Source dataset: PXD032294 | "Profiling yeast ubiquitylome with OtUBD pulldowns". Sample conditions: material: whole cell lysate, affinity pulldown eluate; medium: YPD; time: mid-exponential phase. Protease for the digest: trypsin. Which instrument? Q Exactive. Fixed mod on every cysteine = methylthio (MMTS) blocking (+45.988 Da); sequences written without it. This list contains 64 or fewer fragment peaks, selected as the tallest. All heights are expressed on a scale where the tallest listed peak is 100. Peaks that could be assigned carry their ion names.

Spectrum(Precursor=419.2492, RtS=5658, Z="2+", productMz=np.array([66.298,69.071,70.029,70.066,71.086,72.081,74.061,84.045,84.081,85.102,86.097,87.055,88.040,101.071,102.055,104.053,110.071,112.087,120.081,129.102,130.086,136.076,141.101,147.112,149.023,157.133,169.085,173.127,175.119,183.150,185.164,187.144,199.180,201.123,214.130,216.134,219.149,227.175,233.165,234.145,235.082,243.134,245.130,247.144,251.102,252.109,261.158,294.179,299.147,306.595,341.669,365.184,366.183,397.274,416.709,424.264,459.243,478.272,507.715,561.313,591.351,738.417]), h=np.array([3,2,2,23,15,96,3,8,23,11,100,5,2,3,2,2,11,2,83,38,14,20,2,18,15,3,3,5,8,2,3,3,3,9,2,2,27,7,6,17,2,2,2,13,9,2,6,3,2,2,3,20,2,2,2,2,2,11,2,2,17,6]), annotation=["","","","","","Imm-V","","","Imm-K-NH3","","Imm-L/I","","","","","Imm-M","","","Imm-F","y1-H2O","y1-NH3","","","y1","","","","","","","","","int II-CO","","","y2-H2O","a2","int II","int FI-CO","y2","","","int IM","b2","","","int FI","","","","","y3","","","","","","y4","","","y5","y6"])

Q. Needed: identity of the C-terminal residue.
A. K = lysine.

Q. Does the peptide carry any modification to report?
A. No, none.

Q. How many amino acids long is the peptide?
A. 7 amino acid residues.

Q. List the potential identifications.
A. VFIIMSK (confidence 99%)

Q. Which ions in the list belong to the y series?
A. y1, y2, y3, y4, y5 and y6.

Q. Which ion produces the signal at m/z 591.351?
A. m/z 591.351 corresponds to y5, i.e. the last 5 residues (IIMSK), charge 1+.

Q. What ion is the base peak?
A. m/z 86.097 is assigned as Imm-L/I, that is, the immonium ion of leucine or isoleucine.